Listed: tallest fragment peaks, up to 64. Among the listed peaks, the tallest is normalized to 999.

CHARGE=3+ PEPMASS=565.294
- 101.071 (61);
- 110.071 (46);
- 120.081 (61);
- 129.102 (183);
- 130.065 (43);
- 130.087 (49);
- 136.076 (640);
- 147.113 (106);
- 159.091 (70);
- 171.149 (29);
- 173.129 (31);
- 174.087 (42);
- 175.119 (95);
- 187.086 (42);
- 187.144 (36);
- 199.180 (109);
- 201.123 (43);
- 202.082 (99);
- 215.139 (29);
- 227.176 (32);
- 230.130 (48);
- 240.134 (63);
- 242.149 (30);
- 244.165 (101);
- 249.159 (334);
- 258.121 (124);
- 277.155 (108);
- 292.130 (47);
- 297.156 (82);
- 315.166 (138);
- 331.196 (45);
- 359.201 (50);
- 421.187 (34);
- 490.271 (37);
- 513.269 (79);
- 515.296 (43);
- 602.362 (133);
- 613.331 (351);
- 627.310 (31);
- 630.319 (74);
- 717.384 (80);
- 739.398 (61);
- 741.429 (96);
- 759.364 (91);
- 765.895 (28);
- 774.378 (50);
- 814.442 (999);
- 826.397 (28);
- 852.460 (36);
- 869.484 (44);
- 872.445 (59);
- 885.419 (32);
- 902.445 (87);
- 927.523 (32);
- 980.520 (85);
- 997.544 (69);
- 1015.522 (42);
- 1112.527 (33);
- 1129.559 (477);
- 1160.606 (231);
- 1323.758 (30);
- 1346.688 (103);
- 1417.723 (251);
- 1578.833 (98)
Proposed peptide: YLAWYQQKPGQSPK (0.99)
Elemental formula: C80H116N20O21
Backbone bonds with an ion: 11 of 13
Observed mass: 1692.860 Da
Specificity: one end was not made by the enzyme
Matched peaks:
147.113	y1
244.165	y2
331.196	y3
230.130	y4^2+
613.331	y6
741.429	y7
869.484	y8
997.544	y9
1160.606	y10
1346.688	y11
1417.723	y12
277.155	b2
774.378	b13^2+
129.102	y1-H2O
130.087	y1-NH3
852.460	y8-NH3
980.520	y9-NH3
490.271	y9-H2O^2+
249.159	a2
292.130	int(YQ)
421.187	int(AWY)
101.071	imm Q
136.076	imm Y
159.091	imm W

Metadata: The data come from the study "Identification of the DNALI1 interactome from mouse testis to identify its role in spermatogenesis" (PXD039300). The biological source of the sample is Mus musculus. Sample conditions: material: testis; genotype: wild type; treatment: anti-DNALI1 immunoprecipitation; extract: anti-DNALI1 immunoprecipitate; method: Orbitrap Fusion HCD DDA. Digest: trypsin. The software merged each recognised isotope cluster into one peak at charge 1.